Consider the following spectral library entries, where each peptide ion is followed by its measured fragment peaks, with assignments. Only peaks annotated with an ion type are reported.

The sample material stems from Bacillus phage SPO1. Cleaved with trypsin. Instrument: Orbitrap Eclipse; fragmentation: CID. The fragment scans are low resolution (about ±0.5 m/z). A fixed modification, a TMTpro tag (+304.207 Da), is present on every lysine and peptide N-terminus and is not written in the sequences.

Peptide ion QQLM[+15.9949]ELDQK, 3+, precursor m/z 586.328
290.2 11.3 y2^2+
347.6 8.9 y3^2+
404.3 5.3 y4^2+
411.2 15.6 b4^2+
451.1 49.0 y1
452.1 7.4 y1 M+1
468.7 7.3 y5^2+
475.7 66.8 b5^2+
532.2 100.0 b6^2+
542.2 5.1 y6^2+
562.2 11.3 y2-NH3
579.2 12.3 y2
598.7 4.6 y7^2+
646.2 4.7 a3
653.8 29.2 b8^2+ or y8-H2O^2+
674.3 21.1 b3
676.1 4.0 y3-H2O
677.2 13.3 y3-NH3
694.1 39.0 y3
695.3 5.5 y3 M+1
821.2 14.0 b4
950.4 21.0 b5
1063.3 4.2 b6
1178.4 5.0 b7
Probability correct: 99%

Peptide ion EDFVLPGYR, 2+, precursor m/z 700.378
406.2 3.9 a1
434.1 12.9 b1
492.0 41.9 y4
493.1 6.4 y4 M+1
549.2 92.5 b2
605.2 13.7 y5
668.1 5.1 a3
691.2 13.4 precursor-H2O^2+
795.1 33.3 b4
796.2 4.7 b4 M+1
851.2 100.0 y7
852.3 19.1 y7 M+1
908.4 84.4 b5
966.3 21.8 y8
967.3 5.0 y8 M+1
1225.3 10.9 b8
1226.2 3.8 b8 M+1
Probability correct: 98%

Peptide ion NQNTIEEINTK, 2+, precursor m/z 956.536
451.2 51.9 y1
666.4 97.9 y3
762.4 20.7 b4 or y4-NH3
779.2 26.1 y4
908.5 63.6 y5
947.5 43.0 precursor-H2O^2+
1004.2 49.2 b6
1037.2 59.6 y6
1133.3 40.6 b7
1150.5 27.7 y7
1246.4 100.0 b8
1251.7 19.4 y8
1360.3 35.1 b9
1461.4 19.8 b10
Probability correct: 99%

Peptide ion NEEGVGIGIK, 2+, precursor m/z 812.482
451.1 73.6 y1
548.0 29.3 b2
621.2 95.4 y3
677.1 75.2 b3
734.3 25.0 y4
791.2 100.0 y5
803.0 38.0 precursor-H2O^2+
1003.2 47.2 b7
1173.4 91.9 b9
Probability correct: 99%

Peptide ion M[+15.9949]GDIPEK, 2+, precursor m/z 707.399
451.2 60.3 y1
452.2 12.8 y1 M+1
624.1 80.9 b3
677.1 97.5 y3
737.1 59.9 b4
790.2 100.0 y4
791.3 14.6 y4 M+1
963.2 31.7 b6
964.4 10.5 b6 M+1
Probability correct: 95%